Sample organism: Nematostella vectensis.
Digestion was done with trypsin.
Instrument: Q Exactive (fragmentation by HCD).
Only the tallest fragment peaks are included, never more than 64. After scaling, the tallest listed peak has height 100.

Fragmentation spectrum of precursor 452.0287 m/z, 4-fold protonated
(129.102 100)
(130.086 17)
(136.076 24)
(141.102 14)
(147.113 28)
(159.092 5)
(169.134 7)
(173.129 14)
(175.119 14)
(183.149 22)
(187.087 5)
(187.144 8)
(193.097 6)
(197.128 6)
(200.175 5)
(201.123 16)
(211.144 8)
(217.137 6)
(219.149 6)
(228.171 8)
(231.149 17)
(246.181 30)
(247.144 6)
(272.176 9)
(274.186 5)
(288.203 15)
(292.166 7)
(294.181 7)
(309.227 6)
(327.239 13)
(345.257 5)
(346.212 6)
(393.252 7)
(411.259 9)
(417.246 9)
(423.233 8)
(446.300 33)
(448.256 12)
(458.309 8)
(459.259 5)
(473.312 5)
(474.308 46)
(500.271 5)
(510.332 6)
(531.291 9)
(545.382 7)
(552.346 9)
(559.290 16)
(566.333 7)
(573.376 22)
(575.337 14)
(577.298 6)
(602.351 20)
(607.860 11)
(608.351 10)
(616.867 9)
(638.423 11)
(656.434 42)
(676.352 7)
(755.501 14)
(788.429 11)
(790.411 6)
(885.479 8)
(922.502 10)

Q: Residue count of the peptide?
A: Residues: 16.

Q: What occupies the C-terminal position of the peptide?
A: It is lysine (K).

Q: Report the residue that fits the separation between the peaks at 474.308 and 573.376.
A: Gap: 99.068 | Match: valine (V) | Residue mass: 99.068

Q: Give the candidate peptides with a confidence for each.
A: KVVFVEGYKVPLTVVK (confidence 0.99)

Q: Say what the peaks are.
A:
129.102  y1-H2O
130.086  y1-NH3
136.076  imm Y
147.113  y1
169.134  VP-CO internal
173.129  y3++
197.128  VP internal
200.175  a2
201.123  TV internal
211.144  b2-NH3
219.149  VF-CO internal
228.171  b2
246.181  y2
247.144  VF internal
292.166  YK internal
309.227  b3-H2O
327.239  b3
346.212  VVF internal
411.259  VPLT internal
446.300  y4
448.256  GYKV internal
474.308  b4
510.332  PLTVV internal
545.382  a5
552.346  y10++
566.333  b10-H2O++
573.376  b5
575.337  b10++
607.860  y11-H2O++
608.351  y11-NH3++
616.867  y11++
638.423  y6-H2O
656.434  y6
755.501  y7
922.502  b8

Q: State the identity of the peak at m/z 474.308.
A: Ion: b4. m/z: 474.308. Corresponds to the first 4 residues (KVVF), charge 1+.

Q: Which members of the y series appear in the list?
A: y1, y2, y3, y4, y6, y7, y10 and y11.

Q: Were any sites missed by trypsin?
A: The enzyme failed to cut after K1 and K9, giving a count of 2.

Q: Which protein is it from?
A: Arginine--tRNA ligase, cytoplasmic (NEMVEDRAFT_v1g229489, A7S644), residues 290 to 305; number of other genes with the same peptide: 1.